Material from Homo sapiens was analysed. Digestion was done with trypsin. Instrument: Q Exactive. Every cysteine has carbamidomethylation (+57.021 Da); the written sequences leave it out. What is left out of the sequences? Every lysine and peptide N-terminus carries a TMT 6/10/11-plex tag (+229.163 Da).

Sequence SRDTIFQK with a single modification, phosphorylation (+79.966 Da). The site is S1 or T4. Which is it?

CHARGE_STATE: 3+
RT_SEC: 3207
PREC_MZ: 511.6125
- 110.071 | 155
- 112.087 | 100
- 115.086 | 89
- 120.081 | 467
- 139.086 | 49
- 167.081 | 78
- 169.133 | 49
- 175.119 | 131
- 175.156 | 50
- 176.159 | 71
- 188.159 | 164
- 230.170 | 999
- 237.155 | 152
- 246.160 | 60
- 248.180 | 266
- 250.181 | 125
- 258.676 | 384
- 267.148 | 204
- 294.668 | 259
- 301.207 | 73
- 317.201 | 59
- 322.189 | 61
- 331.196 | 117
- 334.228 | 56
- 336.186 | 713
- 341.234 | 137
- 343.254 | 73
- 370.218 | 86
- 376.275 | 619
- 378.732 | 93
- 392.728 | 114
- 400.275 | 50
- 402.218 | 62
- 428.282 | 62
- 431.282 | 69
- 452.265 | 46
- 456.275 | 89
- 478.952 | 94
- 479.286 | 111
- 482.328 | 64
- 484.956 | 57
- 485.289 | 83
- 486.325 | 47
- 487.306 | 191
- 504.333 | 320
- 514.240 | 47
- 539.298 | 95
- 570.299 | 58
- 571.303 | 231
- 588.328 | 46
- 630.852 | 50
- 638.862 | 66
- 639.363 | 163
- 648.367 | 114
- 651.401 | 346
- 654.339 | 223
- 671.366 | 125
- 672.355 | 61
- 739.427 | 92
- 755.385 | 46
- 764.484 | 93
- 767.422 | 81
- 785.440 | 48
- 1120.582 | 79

Site = T4; peptide = SRDT(ph)IFQK. b2++ at 237.155, b3++ at 294.668 and b1+ at 317.201: consistent with T4, not with S1.

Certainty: 0.99
Assignments: 112.087 imm R-NH3, 120.081 imm F, 230.170 whole tag, 237.155 b2++, 294.668 b3++, 317.201 b1+, 336.186 b4-H3PO4++, 376.275 y1+, 392.728 b5-H3PO4++, 456.275 b2-NH3+, 478.952 p-H3PO4+++, 479.286 p-H3PO4+++ isotope, 486.325 y2-H2O+, 487.306 y2-NH3+, 504.333 y2+, 571.303 b3-NH3+, 588.328 b3+, 651.401 y3+, 671.366 b4-H3PO4+, 764.484 y4+